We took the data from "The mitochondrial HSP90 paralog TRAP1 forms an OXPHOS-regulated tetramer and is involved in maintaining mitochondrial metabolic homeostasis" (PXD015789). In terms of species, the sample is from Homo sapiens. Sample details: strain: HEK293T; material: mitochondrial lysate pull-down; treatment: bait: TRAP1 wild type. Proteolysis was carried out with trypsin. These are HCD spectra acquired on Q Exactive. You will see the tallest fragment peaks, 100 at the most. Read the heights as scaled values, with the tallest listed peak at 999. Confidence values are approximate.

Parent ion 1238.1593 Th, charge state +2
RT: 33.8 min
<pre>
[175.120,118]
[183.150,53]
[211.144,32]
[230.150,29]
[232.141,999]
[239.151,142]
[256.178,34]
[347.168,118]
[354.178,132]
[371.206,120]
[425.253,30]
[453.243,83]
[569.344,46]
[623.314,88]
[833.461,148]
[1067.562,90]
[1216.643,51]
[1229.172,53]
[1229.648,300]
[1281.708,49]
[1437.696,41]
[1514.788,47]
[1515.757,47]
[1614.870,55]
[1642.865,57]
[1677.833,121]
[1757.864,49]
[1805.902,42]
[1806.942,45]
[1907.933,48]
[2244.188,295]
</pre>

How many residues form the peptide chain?
21 residues.

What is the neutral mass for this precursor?
The value is 2474.304 Da, the product of (m/z − 1.00728) and 2.

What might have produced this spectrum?
#1 VRDVVTKYSNFVSFPLYLN(deam)GR (prob. 99%)

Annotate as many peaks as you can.
y1+ = 175.12, int(PL-CO) = 183.15, int(PL) = 211.14, int(TK) = 230.15, y2+ = 232.14, b2-NH3+ = 239.15, b2+ = 256.18, y3+ = 347.17, b3-NH3+ = 354.18, b3+ = 371.21, b4-NH3+ = 453.24, b5+ = 569.34, y5+ = 623.31, y7+ = 833.46, y9+ = 1067.56, p-H2O++ = 1229.17, p-NH3++ = 1229.65, y13+ = 1514.79, a14+ = 1614.87, b14+ = 1642.87, y14+ = 1677.83, b19+ = 2244.19

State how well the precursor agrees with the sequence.
That is an error of +3.3 ppm, since the calculated m/z is 1238.1552.

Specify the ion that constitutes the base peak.
The ion observed at m/z 232.141 is y2+. It represents the last 2 residues (GR), charge 1+.

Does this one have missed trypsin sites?
2, namely after R2 and K7.

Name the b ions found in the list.
b2, b3, b5, b14 and b19.